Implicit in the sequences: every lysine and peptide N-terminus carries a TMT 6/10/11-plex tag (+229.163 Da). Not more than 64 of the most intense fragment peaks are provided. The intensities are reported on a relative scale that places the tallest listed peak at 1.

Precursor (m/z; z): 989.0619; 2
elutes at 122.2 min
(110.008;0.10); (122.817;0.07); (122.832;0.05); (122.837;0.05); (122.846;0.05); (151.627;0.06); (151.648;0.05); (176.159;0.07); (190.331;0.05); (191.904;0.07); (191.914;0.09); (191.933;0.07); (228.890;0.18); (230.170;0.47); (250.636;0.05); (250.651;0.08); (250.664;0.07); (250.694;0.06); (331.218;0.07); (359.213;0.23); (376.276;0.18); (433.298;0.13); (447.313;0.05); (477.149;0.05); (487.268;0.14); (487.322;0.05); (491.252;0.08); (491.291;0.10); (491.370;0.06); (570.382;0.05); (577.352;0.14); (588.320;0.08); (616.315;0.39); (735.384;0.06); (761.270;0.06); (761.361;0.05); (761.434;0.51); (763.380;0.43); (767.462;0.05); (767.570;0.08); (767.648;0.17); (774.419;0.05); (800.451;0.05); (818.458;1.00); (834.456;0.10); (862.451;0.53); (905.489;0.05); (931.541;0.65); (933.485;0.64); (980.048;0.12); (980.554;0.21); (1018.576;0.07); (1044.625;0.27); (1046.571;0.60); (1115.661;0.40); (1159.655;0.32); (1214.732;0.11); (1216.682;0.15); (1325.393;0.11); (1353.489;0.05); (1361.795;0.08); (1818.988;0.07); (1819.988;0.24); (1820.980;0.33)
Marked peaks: 230.170 = cleaved tag; 331.218 = a1; 359.213 = b1; 376.276 = y1; 433.298 = y2; 487.268 = b2; 577.352 = y4; 588.320 = a3; 616.315 = b3; 735.384 = a4; 761.434 = y6; 763.380 = b4; 800.451 = y7-H2O; 818.458 = y7; 834.456 = a5; 862.451 = b5; 905.489 = a6; 931.541 = y8; 933.485 = b6; 980.048 = prec-H2O++; 980.554 = prec-H2O++ 13C; 1018.576 = a7; 1044.625 = y9; 1046.571 = b7; 1115.661 = y10; 1159.655 = b8; 1214.732 = y11; 1216.682 = b9; 1361.795 = y12
Best candidate: EQEFVAILGPSGSGK
Chance of being right: 0.99
PTMs: only the fixed ones
Calculated mass: 1976.0984 Da
Mass error: +5.5 ppm
Matched intensity: 74%
Cleavages seen: 12 of 14
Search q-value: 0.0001
Precursor neutral mass: 1976.109 Da

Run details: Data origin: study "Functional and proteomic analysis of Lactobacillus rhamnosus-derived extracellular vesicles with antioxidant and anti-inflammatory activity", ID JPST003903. In terms of species, the sample is from Lacticaseibacillus rhamnosus. Sample details: strain: BS-Pro-8 (KCTC 15876BP); material: bacterial vesicles (extracellular vesicles and cell-derived vesicles, pooled); method: TMT 6-plex, nano-LC C18, Orbitrap Exploris 480; tmt channels: extracellular vesicles and cell-derived vesicles. The proteins had been digested by trypsin. Spectra were acquired by HCD fragmentation.